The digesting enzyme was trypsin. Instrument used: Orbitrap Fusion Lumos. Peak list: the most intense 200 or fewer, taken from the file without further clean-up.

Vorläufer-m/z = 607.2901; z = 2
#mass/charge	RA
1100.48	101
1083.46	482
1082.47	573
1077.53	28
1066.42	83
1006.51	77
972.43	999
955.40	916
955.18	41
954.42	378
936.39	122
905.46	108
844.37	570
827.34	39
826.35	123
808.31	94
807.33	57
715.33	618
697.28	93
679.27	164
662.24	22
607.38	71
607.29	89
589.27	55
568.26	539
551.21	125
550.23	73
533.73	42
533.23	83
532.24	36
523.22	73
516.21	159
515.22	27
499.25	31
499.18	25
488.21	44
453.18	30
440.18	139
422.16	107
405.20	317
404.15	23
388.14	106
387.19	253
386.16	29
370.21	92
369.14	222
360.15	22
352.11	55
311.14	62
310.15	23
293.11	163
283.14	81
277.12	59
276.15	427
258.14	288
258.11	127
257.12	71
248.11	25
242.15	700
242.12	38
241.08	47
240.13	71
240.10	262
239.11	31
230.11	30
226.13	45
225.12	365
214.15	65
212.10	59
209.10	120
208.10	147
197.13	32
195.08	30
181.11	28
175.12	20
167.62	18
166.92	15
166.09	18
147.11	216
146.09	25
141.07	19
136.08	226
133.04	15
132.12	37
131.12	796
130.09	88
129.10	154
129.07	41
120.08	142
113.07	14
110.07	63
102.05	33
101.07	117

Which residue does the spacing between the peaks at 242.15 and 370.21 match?
Subtraction gives 128.06, which matches the residue mass of glutamine (Q) (128.06).

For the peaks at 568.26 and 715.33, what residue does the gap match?
The match is phenylalanine (F): gap 147.07, residue mass 147.07.

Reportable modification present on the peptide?
Negative.

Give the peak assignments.
101.07 → Q immonium
102.05 → E immonium
120.08 → F immonium
129.10 → y1-H2O+
130.09 → y1-NH3+
136.08 → Y immonium
147.11 → y1+
214.15 → a2+
225.12 → b2-NH3+
226.13 → b2-NH3+ isotope
230.11 → internal QE-CO
240.10 → internal QE-H2O
242.15 → b2+
257.12 → internal QQ
258.11 → internal QE
258.14 → y2-H2O+
276.15 → y2+
277.12 → internal EF
283.14 → internal FY-CO
293.11 → internal YE
311.14 → internal FY
370.21 → b3+
386.16 → internal QQE
387.19 → y3-H2O+
405.20 → y3+
440.18 → internal EFY
499.25 → b4+
533.23 → internal QQEF
568.26 → y4+
607.29 → precursor++
715.33 → y5+
826.35 → y6-H2O+
827.34 → y6-NH3+
844.37 → y6+
954.42 → y7-H2O+
955.40 → y7-NH3+
972.43 → y7+
1082.47 → y8-H2O+
1083.46 → y8-NH3+
1100.48 → y8+

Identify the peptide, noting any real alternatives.
LQQEFYEEK (99%)